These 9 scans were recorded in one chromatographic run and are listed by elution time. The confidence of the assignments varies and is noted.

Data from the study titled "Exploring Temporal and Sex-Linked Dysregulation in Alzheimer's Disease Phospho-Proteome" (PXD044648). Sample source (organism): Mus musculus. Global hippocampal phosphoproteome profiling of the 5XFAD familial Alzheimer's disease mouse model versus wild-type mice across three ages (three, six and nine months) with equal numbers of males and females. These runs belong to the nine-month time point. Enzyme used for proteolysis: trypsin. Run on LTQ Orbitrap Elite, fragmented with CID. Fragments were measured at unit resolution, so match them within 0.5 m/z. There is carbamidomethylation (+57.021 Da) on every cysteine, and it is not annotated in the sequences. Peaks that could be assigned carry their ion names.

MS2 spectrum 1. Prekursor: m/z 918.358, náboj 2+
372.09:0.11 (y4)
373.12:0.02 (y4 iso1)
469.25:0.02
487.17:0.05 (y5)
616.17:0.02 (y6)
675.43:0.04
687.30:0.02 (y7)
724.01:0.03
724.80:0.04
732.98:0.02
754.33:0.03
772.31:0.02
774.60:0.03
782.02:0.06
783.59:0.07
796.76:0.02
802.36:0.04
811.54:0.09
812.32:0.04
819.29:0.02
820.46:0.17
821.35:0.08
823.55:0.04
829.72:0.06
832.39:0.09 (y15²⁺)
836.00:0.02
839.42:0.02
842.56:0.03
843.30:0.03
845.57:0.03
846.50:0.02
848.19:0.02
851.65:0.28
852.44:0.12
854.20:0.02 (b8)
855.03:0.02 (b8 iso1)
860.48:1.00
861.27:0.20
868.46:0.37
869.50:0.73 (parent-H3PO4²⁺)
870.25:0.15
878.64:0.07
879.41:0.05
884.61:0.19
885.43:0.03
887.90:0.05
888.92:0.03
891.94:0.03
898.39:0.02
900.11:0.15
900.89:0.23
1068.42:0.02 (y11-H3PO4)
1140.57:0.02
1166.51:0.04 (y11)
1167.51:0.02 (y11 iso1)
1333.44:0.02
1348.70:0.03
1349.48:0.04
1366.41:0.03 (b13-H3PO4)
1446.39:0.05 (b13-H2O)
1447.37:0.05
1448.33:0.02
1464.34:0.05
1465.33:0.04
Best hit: ATTDNS(ph)PSS(ph)KAEDGPAK
Probability: 70%
Also possible: ATTDNS(ph)PS(ph)SKAEDGPAK (confidence 30%)
Same sequence; the site is what is uncertain.
Protein match: Neuromodulin (Gap43, P06837)

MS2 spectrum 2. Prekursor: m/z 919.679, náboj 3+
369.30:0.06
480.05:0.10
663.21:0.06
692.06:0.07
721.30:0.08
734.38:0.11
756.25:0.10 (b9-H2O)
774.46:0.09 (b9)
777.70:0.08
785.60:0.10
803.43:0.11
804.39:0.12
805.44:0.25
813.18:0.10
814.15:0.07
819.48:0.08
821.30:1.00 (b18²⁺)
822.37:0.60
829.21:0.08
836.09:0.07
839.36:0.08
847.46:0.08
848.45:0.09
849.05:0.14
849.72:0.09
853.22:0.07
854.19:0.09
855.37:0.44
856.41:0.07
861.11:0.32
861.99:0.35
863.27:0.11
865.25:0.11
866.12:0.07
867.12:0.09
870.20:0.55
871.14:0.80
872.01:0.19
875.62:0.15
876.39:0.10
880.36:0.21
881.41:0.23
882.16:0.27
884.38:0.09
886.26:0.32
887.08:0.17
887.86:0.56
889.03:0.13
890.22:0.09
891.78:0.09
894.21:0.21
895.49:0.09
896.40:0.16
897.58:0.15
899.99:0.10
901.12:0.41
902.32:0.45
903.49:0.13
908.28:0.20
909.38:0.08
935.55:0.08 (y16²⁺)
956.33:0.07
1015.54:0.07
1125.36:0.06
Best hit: GSGAGEDEAGGPEGDPEEEEDS(ph)QAETK
Probability: 40%
Also possible: GS(ph)GAGEDEAGGPEGDPEEEEDSQAETK (confidence 10%); GSGAGEDEAGGPEGDPEEEEDSQAET(ph)K (confidence 10%)
Same sequence; the site is what is uncertain.

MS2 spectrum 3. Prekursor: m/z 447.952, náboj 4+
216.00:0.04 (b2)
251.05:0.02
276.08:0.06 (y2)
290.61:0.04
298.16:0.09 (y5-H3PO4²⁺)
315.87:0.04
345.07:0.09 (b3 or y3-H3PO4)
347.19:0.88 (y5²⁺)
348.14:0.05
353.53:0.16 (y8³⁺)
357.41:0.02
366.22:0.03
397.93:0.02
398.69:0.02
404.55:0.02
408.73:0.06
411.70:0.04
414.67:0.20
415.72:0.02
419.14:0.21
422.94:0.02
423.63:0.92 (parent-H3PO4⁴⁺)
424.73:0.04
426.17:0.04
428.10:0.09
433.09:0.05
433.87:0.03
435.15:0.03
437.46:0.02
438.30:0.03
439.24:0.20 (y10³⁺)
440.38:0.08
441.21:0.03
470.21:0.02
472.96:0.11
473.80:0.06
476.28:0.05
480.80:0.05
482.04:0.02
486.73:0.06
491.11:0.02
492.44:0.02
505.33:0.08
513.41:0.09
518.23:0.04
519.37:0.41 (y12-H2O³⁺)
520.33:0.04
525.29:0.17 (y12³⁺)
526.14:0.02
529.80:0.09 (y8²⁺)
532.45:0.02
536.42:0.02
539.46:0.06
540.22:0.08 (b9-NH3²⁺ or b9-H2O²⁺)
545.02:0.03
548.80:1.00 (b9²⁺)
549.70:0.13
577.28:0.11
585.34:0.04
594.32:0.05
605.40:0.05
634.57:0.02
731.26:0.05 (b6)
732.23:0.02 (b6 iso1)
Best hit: SKEEQELHDIHS(ph)TR
Probability: 85%
Also possible: SKEEQELHDIHST(ph)R (confidence 15%)
Same sequence; the site is what is uncertain.
Elemental formula: C70H114N23O30P
Calculated mass: 1787.7840 Da
Backbone bonds with an ion: 5 of 13
Protein match: Neuronal membrane glycoprotein M6-a (Gpm6a, P35802)

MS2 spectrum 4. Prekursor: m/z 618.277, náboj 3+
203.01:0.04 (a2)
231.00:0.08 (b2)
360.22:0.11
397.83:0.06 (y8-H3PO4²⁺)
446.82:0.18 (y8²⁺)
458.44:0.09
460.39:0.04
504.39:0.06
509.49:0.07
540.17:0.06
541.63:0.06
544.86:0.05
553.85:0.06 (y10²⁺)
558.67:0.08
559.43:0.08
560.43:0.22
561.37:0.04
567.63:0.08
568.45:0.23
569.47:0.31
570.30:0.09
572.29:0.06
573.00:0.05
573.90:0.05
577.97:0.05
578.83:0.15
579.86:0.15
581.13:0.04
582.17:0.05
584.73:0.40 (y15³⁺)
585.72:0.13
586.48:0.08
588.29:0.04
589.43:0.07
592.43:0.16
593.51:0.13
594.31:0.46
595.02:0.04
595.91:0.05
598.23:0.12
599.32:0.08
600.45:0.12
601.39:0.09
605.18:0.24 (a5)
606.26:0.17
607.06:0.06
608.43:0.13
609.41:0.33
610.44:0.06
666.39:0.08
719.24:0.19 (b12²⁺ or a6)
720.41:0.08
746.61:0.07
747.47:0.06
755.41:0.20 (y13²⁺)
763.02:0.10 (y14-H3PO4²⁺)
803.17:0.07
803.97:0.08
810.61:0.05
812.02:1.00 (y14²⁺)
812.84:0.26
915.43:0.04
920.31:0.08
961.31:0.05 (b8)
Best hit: TELCENVDPNS(ph)PAAKK
Probability: 90%
Also possible: n/a
Elemental formula: C73H122N21O31PS
Calculated mass: 1851.8074 Da
Backbone bonds with an ion: 5 of 15
Protein match: Metabotropic glutamate receptor 7 (Grm7, Q68ED2)

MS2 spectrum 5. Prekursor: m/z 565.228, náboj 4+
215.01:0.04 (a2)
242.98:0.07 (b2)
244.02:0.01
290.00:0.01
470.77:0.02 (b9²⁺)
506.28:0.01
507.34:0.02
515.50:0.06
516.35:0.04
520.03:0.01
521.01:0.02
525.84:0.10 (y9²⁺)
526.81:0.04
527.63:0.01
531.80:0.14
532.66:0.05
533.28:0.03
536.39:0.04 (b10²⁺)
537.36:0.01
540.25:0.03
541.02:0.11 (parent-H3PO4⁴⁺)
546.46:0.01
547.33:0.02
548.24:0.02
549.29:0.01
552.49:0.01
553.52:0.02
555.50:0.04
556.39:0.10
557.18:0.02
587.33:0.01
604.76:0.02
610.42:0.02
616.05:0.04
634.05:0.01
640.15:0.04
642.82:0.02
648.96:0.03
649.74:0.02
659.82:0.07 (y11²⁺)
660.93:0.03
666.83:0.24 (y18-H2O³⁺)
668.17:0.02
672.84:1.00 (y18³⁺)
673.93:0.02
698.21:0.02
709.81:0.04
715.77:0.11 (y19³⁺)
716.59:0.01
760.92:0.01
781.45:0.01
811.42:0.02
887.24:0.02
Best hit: LEAVSHTSDMHCGYGDS(ph)PSK
Probability: 65%
Also possible: LEAVSHTSDMHCGYGDSPS(ph)K (confidence 15%); LEAVSHTSDMHCGY(ph)GDSPSK (confidence 15%)
Same sequence; the site is what is uncertain.
Protein match: Adenylyl cyclase-associated protein 1 (Cap1, P40124)

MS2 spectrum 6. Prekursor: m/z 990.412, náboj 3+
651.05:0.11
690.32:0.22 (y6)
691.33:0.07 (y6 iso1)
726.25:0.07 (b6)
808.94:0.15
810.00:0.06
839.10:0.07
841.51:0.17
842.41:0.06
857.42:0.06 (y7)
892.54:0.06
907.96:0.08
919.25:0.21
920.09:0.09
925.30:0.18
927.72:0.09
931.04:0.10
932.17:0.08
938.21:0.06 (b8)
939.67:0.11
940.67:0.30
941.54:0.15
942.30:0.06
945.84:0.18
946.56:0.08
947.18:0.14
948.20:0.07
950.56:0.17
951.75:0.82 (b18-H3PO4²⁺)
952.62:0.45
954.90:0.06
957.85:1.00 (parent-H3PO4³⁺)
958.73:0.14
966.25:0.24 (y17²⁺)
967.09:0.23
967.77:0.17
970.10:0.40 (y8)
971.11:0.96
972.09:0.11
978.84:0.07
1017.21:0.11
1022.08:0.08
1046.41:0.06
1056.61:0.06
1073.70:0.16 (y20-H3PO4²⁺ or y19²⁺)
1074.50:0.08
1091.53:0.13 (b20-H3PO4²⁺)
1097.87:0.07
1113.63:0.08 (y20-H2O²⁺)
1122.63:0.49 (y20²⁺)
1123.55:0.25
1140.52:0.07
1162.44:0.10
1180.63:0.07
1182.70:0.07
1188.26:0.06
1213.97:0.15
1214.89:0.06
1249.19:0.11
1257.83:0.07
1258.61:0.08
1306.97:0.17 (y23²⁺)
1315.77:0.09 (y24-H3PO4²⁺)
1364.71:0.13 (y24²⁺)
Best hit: LQDS(ph)SDPDTGSEEEVSSRLS(ph)PPHSPR
Probability: 45%
Also possible: LQDSS(ph)DPDTGSEEEVSSRLS(ph)PPHSPR (confidence 35%)
Same sequence; the site is what is uncertain.

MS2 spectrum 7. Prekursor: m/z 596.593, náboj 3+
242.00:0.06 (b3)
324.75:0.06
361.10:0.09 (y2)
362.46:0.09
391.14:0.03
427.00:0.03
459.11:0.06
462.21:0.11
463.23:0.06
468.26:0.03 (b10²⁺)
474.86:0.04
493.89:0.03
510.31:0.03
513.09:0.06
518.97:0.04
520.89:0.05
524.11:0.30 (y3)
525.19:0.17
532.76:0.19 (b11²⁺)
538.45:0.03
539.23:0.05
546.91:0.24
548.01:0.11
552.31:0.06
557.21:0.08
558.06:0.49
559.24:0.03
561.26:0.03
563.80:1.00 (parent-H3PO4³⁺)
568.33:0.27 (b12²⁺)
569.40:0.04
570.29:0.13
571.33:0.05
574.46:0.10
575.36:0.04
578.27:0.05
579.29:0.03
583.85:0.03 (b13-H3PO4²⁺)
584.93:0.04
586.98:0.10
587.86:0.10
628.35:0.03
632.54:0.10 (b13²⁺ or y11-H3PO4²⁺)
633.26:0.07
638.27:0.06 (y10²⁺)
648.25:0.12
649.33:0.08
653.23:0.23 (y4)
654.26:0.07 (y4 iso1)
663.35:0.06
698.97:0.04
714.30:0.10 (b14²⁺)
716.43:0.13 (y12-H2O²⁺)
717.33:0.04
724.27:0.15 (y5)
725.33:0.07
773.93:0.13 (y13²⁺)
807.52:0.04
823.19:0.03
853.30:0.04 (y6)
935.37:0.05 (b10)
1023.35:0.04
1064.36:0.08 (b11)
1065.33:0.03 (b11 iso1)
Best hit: VAAPSSS(ph)PSAEAEYWR
Probability: 90%
Also possible: n/a
Elemental formula: C75H111N20O29P
Calculated mass: 1786.7563 Da
Backbone bonds with an ion: 7 of 15
Protein match: Brefeldin A-inhibited guanine nucleotide-exchange protein 3 (Arfgef3, Q3UGY8)

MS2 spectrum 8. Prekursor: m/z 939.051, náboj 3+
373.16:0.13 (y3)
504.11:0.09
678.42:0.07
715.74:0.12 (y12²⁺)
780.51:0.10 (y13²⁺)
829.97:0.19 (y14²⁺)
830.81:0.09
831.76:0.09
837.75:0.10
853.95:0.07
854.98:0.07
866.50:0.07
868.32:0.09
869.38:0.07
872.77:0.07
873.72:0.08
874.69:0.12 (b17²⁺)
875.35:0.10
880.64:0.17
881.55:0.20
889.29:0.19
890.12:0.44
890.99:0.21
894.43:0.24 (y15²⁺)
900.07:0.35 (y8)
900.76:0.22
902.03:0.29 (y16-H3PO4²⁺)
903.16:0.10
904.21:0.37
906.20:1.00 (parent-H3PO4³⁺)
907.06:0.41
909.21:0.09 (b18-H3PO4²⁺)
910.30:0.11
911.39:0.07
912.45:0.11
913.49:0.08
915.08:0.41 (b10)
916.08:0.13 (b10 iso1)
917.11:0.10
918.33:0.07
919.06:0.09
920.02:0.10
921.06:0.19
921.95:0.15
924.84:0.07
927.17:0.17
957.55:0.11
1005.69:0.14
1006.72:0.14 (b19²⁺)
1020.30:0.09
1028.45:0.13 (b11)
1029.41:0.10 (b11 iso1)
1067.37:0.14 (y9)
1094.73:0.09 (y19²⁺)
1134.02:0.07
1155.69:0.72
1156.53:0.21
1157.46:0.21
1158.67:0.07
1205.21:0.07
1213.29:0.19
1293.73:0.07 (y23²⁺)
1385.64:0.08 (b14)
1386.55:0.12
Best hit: GGDPGDEMGVLEVES(ph)PVS(ph)PDDSLPEK
Probability: 60%
Also possible: GGDPGDEMGVLEVES(ph)PVSPDDS(ph)LPEK (confidence 25%)
Same sequence; the site is what is uncertain.
Protein match: TBC1 domain family member 4 (Tbc1d4, Q8BYJ6)

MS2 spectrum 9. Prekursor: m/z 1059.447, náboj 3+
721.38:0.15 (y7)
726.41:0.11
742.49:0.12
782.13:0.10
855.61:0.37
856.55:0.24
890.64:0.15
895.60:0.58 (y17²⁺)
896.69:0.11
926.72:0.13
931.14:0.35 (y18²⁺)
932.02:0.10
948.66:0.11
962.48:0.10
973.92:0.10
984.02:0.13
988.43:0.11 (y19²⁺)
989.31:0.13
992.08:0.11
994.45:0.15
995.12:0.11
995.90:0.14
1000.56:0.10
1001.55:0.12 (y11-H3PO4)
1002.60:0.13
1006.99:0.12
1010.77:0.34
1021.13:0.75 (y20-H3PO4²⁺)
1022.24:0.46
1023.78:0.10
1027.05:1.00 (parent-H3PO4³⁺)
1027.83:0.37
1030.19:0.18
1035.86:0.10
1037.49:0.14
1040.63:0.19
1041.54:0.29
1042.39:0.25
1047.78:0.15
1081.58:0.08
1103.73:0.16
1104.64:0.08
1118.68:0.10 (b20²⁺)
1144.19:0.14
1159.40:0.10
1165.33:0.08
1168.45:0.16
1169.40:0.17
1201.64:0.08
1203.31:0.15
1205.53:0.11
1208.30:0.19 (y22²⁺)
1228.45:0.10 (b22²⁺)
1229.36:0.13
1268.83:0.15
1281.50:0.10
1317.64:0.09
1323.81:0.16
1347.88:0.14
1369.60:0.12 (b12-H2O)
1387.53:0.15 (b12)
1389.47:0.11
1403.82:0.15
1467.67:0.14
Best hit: (ac)-ASESDTEEFYDAPEDVHLGTGYPVGS(ph)PGK
Probability: 30%
Also possible: (ac)-ASES(ph)DTEEFYDAPEDVHLGTGYPVGSPGK (confidence 25%); (ac)-AS(ph)ESDTEEFYDAPEDVHLGTGYPVGSPGK (confidence 20%); (ac)-ASESDT(ph)EEFYDAPEDVHLGTGYPVGSPGK (confidence 10%)
Same sequence; the site is what is uncertain.
Protein match: WD repeat-containing protein 44 (Wdr44, Q6NVE8)